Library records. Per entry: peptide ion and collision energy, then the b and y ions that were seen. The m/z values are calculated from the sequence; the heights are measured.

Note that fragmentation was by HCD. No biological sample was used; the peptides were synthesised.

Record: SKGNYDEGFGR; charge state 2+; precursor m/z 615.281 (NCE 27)
175.1190 2 y1
216.1343 34 b2
232.1404 4 y2
273.1557 3 b3
283.1401 1 y5(2+)
379.2088 2 y3
387.1987 5 b4
436.2303 12 y4
550.2620 4 b5
565.2729 19 y5
571.7649 18 y10(2+)
665.2889 8 b6
680.2998 21 y6
794.3315 3 b7
843.3632 17 y7
851.3530 1 b8
957.4061 13 y8
998.4214 2 b9
1014.4276 100 y9
1055.4429 1 b10

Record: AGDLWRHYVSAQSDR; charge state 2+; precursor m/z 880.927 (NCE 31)
129.0659 1 b2
175.1190 52 y1
244.0928 5 b3
290.1459 2 y2
357.1768 3 b4
377.1779 3 y3
500.2434 2 b8(2+)
505.2365 2 y4
531.7518 4 y9(2+)
543.2562 3 b5
549.7776 2 b9(2+)
576.2736 3 y5
593.2936 3 b10(2+)
609.8024 3 y10(2+)
628.8122 2 b11(2+)
663.3057 8 y6
692.8415 4 b12(2+)
699.3573 11 b6
702.8420 4 y11(2+)
736.3575 1 b13(2+)
759.3840 100 y12(2+)
762.3741 7 y7
793.8710 5 b14(2+)
816.8975 5 y13(2+)
836.4162 4 b7
845.4083 1 y14(2+)
925.4374 12 y8
999.4796 3 b8
1062.4963 22 y9
1098.5480 6 b9
1185.5800 2 b10
1256.6171 3 b11
1384.6757 1 b12
1586.7346 16 b14

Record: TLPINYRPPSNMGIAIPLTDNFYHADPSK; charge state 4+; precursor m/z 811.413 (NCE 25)
147.1128 7 y1
215.1390 21 b2
234.1448 4 y2
312.1918 5 b3
331.1976 49 y3
409.1956 2 y7(2+)
446.2245 4 y4
502.2404 5 y13(3+)
517.2617 4 y5
539.7513 3 y9(2+)
597.2647 2 y10(2+)
647.7886 6 y11(2+)
654.3206 7 y6
692.8557 5 b12(2+)
704.3306 2 y12(2+)
721.3665 3 b13(2+)
752.8570 100 y13(2+)
795.7230 4 y22(3+)
809.3990 10 y14(2+)
813.4271 2 b15(2+)
817.3839 7 y7
844.9175 7 y15(2+)
847.7567 2 y23(3+)
901.4596 5 y16(2+)
929.9703 3 y17(2+)
940.1254 12 y25(3+)
971.4849 3 b26(3+)
1010.1710 3 y27(3+)
1078.4952 5 y9
1096.0281 3 y20(2+)
1193.5222 7 y10
1294.5698 7 y11
1407.6539 3 y12
1409.6844 2 y25(2+)
1504.7067 36 y13

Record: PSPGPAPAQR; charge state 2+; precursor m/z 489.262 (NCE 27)
175.1190 1 y1
185.0921 7 b2
282.1448 1 b3
320.1823 9 y6(2+)
339.1663 2 b4
348.6930 2 y7(2+)
397.2194 100 y8(2+)
440.7354 10 y9(2+)
471.2674 6 y4
507.2562 1 b6
542.3045 1 y5
639.3573 6 y6
696.3787 6 y7
793.4315 13 y8
880.4636 2 y9

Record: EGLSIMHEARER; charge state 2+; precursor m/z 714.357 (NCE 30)
175.1190 63 y1
187.0713 6 b2
300.1554 4 b3
387.1874 5 b4
399.2043 6 y6(2+)
464.7245 6 y7(2+)
521.2665 5 y8(2+)
531.2997 21 y4
564.7826 26 y9(2+)
621.3246 8 y10(2+)
649.8353 100 y11(2+)
660.3423 6 y5
768.3709 5 b7
797.4012 14 y6
897.4135 19 b8
928.4418 18 y7
1253.5942 35 b11

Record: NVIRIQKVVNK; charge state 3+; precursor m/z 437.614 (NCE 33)
147.1128 57 y1
214.1186 20 b2
261.1557 66 y2
327.2027 14 b3
360.2242 45 y3
459.2926 39 y4
476.3085 7 b8(2+)
483.3038 6 b4
492.8193 12 y8(2+)
549.3613 100 y9(2+)
587.3875 20 y5
598.8955 13 y10(2+)
951.6098 8 b8